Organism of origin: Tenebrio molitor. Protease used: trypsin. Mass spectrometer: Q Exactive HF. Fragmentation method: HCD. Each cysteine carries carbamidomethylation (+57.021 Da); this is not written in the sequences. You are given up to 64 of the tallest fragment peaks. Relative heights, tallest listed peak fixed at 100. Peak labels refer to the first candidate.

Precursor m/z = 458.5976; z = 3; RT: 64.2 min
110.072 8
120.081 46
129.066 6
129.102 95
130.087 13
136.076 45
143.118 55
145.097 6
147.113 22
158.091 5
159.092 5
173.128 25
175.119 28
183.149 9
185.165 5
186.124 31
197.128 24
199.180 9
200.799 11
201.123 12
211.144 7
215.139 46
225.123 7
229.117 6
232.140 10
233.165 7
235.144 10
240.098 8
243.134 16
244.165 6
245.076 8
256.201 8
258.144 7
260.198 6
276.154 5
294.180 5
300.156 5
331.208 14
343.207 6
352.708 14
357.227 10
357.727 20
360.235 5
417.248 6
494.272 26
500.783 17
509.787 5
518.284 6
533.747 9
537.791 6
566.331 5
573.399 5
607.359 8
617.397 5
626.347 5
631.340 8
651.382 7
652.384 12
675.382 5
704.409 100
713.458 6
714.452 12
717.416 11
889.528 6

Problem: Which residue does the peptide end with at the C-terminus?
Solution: The residue is arginine (R).

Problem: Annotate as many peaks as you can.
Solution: 175.119 y(1) +R, 232.140 y(2) +G, 331.208 y(3) +V, 494.272 y(4) +Y, 607.359 y(5) +L, 704.409 y(6) +P, 352.708 y(6)++, 889.528 y(8) +GK, 509.787 y(9)++ +E, 566.331 y(10)++ +L, 243.134 b(2) +EL, 158.091 y(1)-NH3, 500.783 y(9)-H2O++, 225.123 b(2)-H2O, 215.139 a(2), 300.156 internal-LEG, 136.076 immonium Y

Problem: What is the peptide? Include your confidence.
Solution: ELLEGKPLYVGR
Confidence in the match: 99%

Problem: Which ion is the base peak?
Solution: m/z: 704.409 | Ion: y(6) | Description: the last 6 residues (PLYVGR), charge 1+